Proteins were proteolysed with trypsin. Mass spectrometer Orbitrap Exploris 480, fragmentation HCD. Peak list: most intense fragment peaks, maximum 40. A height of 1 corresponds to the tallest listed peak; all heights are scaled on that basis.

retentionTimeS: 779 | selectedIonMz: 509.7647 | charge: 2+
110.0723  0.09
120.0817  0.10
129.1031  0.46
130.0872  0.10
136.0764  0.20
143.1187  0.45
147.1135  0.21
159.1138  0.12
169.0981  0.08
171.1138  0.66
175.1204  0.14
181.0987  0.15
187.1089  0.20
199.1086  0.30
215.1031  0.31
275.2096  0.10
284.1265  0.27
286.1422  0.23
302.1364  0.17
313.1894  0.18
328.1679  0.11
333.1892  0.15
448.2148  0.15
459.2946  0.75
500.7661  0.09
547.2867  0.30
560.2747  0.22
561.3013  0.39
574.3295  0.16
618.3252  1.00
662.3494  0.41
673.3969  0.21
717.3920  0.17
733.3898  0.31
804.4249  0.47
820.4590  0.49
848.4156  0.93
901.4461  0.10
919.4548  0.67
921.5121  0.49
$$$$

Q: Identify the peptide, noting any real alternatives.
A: VADATGLSER
Confidence: 0.99
Next best: none found

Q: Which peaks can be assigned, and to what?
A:
m/z 175.12: y1
m/z 561.30: y5
m/z 662.35: y6
m/z 733.39: y7
m/z 848.42: y8
m/z 919.45: y9
m/z 171.11: b2
m/z 286.14: b3
m/z 901.45: y9-H2O
m/z 143.12: a2